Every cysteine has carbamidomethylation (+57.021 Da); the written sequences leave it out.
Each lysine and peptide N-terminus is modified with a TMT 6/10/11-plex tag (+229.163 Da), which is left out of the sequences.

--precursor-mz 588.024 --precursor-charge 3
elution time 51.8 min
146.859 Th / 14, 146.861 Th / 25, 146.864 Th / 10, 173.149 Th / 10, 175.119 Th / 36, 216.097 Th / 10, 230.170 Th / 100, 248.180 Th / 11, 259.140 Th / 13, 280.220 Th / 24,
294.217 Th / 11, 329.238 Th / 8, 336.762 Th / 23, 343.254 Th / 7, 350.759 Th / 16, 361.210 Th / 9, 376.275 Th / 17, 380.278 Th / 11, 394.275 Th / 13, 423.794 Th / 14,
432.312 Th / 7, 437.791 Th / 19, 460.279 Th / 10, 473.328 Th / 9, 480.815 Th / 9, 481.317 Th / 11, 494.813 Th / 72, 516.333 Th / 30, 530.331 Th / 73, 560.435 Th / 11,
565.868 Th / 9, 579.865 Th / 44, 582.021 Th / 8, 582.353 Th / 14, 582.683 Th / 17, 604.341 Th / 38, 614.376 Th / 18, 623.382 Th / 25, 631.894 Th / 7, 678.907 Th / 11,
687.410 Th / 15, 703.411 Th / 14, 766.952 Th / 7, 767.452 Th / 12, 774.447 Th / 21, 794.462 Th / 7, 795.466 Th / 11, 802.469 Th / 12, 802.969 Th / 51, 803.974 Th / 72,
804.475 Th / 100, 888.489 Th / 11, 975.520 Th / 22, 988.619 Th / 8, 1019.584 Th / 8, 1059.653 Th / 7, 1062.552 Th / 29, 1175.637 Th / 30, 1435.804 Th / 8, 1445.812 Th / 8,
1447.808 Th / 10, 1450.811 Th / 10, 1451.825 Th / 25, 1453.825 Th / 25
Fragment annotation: y1 +R 175.119 | y5 604.341 | y6 +V 703.411 | y7 +A 774.447 | y8 +N 888.489 | y9 +S 975.520 | y10 +S 1062.552 | y11 +L 1175.637 | b1^2 +K 294.217 | b2^2 +L 350.759 | b3^2 +S 394.275 | b4^2 +S 437.791 | b5 +N 988.619 | b5^2 494.813 | b6 +A 1059.653 | b6^2 530.331 | b7^2 +V 579.865 | b8^2 +S 623.382 | b9^2 +Q 687.410 | y2-NH3 259.140 | b8-H2O^2 614.376 | parent-H2O^3 582.021 | parent-NH3^3 582.353 | SQ internal 216.097 | tag ion 230.170 | parent-NH3^3 isotope 582.683
First choice: KLSSNAVSQITR, secure, 99%
Molecular formula: C70[13C]8H138N20[15N]2O23
Explained intensity: 51%
Bonds covered: 10 of 11
Precursor neutral mass: 1761.050 Da

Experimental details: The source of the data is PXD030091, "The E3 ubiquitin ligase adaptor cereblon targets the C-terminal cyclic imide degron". The study covers Homo sapiens and Bos taurus. The study maps C-terminal cyclic imide post-translational modifications in proteins and tests whether the E3 ligase adaptor cereblon recognises them as degrons. Proteomes of tissues (red blood cells, bovine lens) and human cell lines were profiled by TMT-labelled quantitative proteomics to see how cereblon regulates these modifications globally. Protease for the digest: trypsin. Measured on Orbitrap Fusion Lumos (HCD).